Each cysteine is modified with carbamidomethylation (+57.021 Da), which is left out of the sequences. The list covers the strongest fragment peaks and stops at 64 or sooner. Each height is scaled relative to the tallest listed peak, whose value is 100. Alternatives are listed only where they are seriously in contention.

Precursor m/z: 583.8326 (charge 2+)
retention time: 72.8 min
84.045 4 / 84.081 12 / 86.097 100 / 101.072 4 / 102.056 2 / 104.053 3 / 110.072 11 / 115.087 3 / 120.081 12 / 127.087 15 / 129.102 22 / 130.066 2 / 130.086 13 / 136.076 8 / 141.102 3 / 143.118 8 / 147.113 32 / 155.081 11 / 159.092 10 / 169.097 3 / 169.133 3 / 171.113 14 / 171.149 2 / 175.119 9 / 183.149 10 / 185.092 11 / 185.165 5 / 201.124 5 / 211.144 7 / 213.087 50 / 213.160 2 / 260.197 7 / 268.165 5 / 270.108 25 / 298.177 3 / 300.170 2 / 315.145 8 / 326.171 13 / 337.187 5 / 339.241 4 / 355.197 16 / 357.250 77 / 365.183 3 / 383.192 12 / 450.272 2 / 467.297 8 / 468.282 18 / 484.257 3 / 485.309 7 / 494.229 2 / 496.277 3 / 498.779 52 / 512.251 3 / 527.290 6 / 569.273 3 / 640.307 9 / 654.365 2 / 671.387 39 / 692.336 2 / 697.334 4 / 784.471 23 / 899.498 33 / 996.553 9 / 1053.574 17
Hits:
1. LGPDIWQPLK: almost certain
Mass error: +0.9 ppm
Protein: Non-ribosomal peptide synthase/polyketide synthase (MXAN_4299, Q1D4E9)
Location: 299-308
Organism: Myxococcus xanthus
Neutral mass: 1165.651 Da
Residues whose order the peaks leave open: none
Fragment matches:
ion	m/z
imm(L/I)	86.10
y3	357.25
y8++	498.78
internal PD	213.09
y5	671.39
y7	899.50
y1	147.11
internal GPD	270.11
y6	784.47
y1-H2O	129.10
y4-NH3	468.28
y9	1053.57
a4	355.20
internal GP-CO	127.09
b2	171.11
y1-NH3	130.09
internal PDI	326.17
imm(K-NH3)	84.08
b4	383.19
internal GP	155.08
internal PD-CO	185.09
imm(W)	159.09
internal PL-CO	183.15
y8	996.55
internal PDIWQ	640.31
a2	143.12
internal WQ	315.15
y4-H2O	467.30
y2	260.20
y4	485.31
internal PL	211.14
y9++	527.29
b3	268.17
imm(Q-NH3)	84.05
y3-H2O	339.24
imm(Q)	101.07
internal PDIW	512.25
b4-H2O	365.18
b5	496.28
internal IW	300.17
y5-NH3	654.37

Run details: The sample under study is from Myxococcus xanthus DK 1622. Sample conditions: strain: DK1622 derivative. The protease used was trypsin. Spectra were acquired on Q Exactive.